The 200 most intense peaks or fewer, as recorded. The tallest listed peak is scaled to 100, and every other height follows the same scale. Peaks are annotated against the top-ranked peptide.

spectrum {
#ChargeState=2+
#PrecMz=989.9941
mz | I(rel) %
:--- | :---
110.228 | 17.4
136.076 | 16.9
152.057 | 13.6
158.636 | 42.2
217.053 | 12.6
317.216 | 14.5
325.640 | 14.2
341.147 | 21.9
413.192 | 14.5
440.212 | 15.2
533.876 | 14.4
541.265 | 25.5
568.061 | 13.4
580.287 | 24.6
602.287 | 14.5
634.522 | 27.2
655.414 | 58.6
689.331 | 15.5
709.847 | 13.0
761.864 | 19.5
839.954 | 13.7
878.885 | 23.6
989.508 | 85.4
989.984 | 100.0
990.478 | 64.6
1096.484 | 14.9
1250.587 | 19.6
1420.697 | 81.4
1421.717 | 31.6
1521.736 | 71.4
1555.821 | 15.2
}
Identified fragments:
ion	m/z
y3 +VAK	317.216
y6 +PLQ	655.414
y11	1250.587
y13 +GL	1420.697
y14 +T	1521.736
b4-H2O	341.147
b5-H2O	440.212
b6-H2O	541.265
parent^2	989.984
parent^2 isotope	990.478
ID: EGATVTGLDM(ox)GFEPLQVAK (fairly high, 90%)
PTMs: oxidation on M10; Molecular formula: C86H139N21O30S; Calculated mass: 1977.9717 Da; Error: +1.0 ppm; Bonds covered: 5 of 18; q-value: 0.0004; Source protein: Ubiquinone biosynthesis O-methyltransferase (ubiG, Q8XE29); Position in protein: 77-95; Order not fixed by the main ion series: E1-V5, G7-L8, D9-E13, P14-Q16, V17-K19

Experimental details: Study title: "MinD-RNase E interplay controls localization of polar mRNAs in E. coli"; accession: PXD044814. Sample source (organism): Escherichia coli. Proteins were proteolysed with trypsin. Mass spectrometer: Q Exactive Plus. Fragment peaks have been charge-reduced to 1+ wherever their charge could be determined.